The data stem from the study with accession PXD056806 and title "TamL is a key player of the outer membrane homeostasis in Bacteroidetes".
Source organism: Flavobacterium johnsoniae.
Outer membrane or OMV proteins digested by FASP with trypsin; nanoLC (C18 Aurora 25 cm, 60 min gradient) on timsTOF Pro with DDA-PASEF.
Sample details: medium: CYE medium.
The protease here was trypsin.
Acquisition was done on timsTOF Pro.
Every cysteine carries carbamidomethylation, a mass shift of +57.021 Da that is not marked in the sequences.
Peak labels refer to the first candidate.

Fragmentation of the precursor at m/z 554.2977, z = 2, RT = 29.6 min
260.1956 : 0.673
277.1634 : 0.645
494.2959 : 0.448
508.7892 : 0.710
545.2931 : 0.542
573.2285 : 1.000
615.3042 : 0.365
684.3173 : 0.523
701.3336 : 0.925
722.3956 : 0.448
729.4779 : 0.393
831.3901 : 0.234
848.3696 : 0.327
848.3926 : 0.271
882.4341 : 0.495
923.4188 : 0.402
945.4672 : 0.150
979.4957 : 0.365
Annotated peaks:
* 573.2285 = PCEVS internal
* 701.3336 = b6
* 260.1956 = y2
* 545.2931 = prec-H2O++
* 882.4341 = y7
* 494.2959 = y4
* 722.3956 = y6
* 979.4957 = y8
* 848.3926 = b7
Possible peptides:
- KPCEVSFIK, probability 0.99
Chemical formula: C50H82N12O14S
Monoisotopic mass: 1106.5794 Da
Intensity explained: 58%
Bonds covered: 6 of 8
Source protein: Hypoxanthine phosphoribosyltransferase (SAMN05444388_103412, A0A1M5LD01)
Location: 60-68
Taxon: Flavobacterium johnsoniae
Residues whose order the peaks leave open: E4-V5, I8-K9